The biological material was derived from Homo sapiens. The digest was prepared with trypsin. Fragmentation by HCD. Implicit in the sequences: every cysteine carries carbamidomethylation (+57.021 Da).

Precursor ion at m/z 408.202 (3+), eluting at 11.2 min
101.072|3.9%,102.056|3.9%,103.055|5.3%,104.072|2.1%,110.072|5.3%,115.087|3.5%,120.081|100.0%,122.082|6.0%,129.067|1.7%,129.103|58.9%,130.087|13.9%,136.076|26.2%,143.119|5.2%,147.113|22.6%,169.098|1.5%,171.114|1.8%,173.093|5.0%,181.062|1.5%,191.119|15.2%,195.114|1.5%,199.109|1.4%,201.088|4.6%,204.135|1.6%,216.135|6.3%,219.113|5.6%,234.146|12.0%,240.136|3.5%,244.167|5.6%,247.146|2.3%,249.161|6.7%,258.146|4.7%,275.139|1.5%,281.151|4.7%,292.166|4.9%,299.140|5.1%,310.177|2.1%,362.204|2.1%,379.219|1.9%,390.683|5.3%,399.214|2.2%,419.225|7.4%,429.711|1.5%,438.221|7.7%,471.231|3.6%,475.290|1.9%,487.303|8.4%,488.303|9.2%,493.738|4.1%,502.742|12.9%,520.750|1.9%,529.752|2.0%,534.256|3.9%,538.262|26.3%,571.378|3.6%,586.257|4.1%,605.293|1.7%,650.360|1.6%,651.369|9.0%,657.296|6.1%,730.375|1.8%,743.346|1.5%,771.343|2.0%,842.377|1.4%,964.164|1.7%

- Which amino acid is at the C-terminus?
  Lysine, symbol K.

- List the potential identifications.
  FAENRAN[Deamidated]GQSK
Confidence in the match: very high, 99%

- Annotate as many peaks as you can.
  imm. F (120.081) | y1-H2O+ (129.103) | y10++ (538.262) | y1+ (147.113) | a2+ (191.119) | y1-NH3+ (130.087) | y9++ (502.742) | y2+ (234.146) | y8++ (438.221) | y4+ (419.225) | y2-H2O+ (216.135) | b2+ (219.113) | y3-NH3++ (173.093) | int(AE) (201.088) | y9-H2O++ (493.738) | y5+ (534.256) | imm. E (102.056) | imm. Q (101.072) | int(AENR) (471.231) | y3+ (362.204) | y10-NH3++ (529.752) | y6+ (605.293) | y8-NH3++ (429.711)

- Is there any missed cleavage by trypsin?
  1, after R5.

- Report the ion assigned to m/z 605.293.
  m/z 605.293 = y6+; the last 6 residues (ANGQSK), charge 1+.